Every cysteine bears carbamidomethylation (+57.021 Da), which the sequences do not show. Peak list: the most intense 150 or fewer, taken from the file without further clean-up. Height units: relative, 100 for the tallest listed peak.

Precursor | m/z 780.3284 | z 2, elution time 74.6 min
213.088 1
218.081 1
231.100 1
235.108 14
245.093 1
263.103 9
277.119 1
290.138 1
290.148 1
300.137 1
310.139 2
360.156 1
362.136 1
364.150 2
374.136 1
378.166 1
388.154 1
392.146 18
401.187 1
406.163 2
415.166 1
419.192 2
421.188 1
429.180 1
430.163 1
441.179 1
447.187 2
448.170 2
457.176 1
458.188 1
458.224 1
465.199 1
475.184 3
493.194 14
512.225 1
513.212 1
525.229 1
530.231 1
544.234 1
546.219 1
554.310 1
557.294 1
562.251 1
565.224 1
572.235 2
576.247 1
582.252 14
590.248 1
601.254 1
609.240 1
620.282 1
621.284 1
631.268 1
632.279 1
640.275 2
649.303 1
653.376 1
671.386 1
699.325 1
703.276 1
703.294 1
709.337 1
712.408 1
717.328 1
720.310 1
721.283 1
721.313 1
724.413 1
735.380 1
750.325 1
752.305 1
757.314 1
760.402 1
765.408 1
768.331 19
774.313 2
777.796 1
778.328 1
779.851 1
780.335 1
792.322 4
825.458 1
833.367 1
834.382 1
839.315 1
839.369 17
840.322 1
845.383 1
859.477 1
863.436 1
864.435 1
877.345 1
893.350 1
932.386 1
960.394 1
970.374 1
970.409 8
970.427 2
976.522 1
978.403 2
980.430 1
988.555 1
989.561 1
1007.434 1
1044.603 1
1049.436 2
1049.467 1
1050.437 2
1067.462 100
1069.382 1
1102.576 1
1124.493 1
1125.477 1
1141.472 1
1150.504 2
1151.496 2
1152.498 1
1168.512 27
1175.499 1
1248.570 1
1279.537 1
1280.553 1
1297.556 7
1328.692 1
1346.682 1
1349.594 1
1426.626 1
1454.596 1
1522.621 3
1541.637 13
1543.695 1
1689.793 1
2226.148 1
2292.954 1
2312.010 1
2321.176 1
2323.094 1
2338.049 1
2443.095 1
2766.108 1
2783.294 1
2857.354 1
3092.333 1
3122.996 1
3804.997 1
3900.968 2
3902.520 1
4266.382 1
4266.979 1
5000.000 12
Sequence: DFETPMAWYEDR (99%)
Modifications: none
Calculated monoisotopic mass: 1558.6398 Da
Error: +1.5 ppm
Matched intensity: 72%
Peak identities: [(213.088, "int ET-H2O"), (231.100, "int ET"), (235.108, "a2"), (245.093, "b2-H2O"), (263.103, "b2"), (277.119, "int FE"), (290.148, "y2"), (300.137, "int PMA"), (360.156, "int FET-H2O"), (364.150, "a3"), (374.136, "b3-H2O"), (378.166, "int FET"), (392.146, "b3"), (401.187, "int TPMA"), (419.192, "y3"), (421.188, "int AWY"), (465.199, "a4"), (475.184, "b4-H2O"), (493.194, "b4"), (525.229, "y8-H2O++"), (562.251, "a5"), (565.224, "y4-NH3"), (572.235, "b5-H2O"), (576.247, "y9-NH3++"), (582.252, "y4"), (590.248, "b5"), (640.275, "y10-H2O++"), (703.276, "b6-H2O"), (721.283, "b6"), (750.325, "y5-H2O"), (768.331, "y5"), (774.313, "b7-H2O"), (778.328, "int PMAWYE"), (792.322, "b7"), (839.369, "y6"), (960.394, "b8-H2O"), (970.409, "y7"), (978.403, "b8"), (1067.462, "y8"), (1141.472, "b9"), (1150.504, "y9-H2O"), (1168.512, "y9"), (1279.537, "y10-H2O"), (1297.556, "y10")]

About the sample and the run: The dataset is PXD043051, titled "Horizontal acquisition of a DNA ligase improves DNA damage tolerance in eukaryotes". The sample is from Adineta vaga. Enzyme: trypsin. Spectra from timsTOF Pro.